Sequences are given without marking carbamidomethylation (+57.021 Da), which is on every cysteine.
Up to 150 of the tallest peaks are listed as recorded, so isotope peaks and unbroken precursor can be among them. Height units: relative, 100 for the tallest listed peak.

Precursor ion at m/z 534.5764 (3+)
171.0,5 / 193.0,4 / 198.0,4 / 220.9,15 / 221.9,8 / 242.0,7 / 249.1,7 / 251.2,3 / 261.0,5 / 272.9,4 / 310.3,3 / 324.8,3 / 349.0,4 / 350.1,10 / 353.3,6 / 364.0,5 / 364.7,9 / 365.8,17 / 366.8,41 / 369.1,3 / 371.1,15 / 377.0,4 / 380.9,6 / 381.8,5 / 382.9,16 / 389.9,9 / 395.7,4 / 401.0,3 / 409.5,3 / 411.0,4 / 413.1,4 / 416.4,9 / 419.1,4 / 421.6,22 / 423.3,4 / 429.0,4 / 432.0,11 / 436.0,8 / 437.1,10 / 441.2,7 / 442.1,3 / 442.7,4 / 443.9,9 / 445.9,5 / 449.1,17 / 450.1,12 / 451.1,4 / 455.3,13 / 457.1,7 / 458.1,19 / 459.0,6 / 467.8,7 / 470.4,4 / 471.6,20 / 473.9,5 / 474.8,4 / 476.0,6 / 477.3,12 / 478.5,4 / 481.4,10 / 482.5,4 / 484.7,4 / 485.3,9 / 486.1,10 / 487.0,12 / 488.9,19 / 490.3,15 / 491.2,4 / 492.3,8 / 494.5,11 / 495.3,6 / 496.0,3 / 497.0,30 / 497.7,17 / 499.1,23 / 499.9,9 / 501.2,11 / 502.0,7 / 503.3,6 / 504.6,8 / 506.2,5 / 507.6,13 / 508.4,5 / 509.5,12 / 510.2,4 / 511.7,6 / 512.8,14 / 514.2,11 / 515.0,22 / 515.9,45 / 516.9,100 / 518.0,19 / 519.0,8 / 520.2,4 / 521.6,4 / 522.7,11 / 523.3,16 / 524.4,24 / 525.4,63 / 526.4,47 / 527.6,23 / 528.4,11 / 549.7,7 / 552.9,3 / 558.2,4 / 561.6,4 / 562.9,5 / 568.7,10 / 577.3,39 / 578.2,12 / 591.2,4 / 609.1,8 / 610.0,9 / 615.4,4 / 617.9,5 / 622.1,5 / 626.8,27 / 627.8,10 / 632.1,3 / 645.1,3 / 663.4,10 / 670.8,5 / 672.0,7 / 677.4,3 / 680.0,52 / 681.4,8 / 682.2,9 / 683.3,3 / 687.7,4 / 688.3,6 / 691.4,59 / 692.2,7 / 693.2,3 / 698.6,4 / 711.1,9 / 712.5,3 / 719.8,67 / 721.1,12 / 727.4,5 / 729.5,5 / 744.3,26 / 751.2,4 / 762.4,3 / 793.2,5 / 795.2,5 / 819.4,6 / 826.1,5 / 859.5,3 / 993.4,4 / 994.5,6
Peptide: YGEVCPANWHPGSK, 99%
Matched peaks: y5 = 525.4; y10++ = 577.3; y11++ = 626.8; y12++ = 691.4; y13++ = 719.8; b2 = 220.9; b3 = 350.1; b5 = 609.1; b4 or y8++ = 449.1

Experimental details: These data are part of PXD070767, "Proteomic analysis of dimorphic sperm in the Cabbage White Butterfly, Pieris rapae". Taxon: Pieris rapae rapae. The study characterizes the sperm proteome of the Cabbage White butterfly, comparing fertilizing eupyrene sperm with anucleate apyrene sperm. Sperm morphs were separated by panning from wild-caught adult males, pooled three males per biological replicate (six per morph), and analyzed label-free with technical replicates. Conditions of this sample: health: wild-caught adult male. Cleaved with trypsin. Instrument = Orbitrap Fusion Lumos; fragmentation = CID. Fragment tolerance: 0.5 m/z.